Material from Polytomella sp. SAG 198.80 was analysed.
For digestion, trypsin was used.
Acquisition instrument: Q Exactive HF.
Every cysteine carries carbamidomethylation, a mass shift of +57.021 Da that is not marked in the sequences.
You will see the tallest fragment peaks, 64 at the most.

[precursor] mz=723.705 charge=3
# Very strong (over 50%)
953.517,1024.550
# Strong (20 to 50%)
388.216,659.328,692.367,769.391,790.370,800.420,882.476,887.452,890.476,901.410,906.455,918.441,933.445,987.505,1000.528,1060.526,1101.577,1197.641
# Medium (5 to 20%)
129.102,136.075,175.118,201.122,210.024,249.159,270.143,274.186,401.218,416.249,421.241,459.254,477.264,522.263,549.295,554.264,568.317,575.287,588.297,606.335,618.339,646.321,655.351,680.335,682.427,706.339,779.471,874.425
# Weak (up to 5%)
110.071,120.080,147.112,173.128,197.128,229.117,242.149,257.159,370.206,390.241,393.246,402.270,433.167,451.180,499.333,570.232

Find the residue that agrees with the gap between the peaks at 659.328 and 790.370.
Observed 131.042, residue mass 131.040, matched to methionine (M).

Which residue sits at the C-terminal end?
Lysine [K].

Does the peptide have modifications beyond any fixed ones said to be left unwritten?
Modifications to report: none.

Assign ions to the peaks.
[(1024.550, "b11"), (953.517, "b10"), (882.476, "b9"), (388.216, "y4"), (790.370, "y8"), (659.328, "y7"), (769.391, "b8"), (918.441, "y9"), (901.410, "y9-NH3"), (459.254, "y5"), (588.297, "y6"), (477.264, "b10 2+"), (655.351, "b6"), (568.317, "b5"), (129.102, "y1-H2O"), (370.206, "y4-H2O"), (120.080, "Imm-F"), (242.149, "int. GLA"), (110.071, "Imm-H"), (147.112, "y1")]

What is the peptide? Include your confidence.
ALFVHSGGLAAVQQMAEAPGSK
Match probability: 99%
Other contenders: n/a

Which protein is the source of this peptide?
Sperm-associated antigen 6 (PPAR00522_LOCUS18693, A0A7S0VEK3, Polytomella parva), residues 449 to 470.

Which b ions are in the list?
b5, b6, b8, b9, b10 and b11.

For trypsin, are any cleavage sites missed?
Missed sites: 0.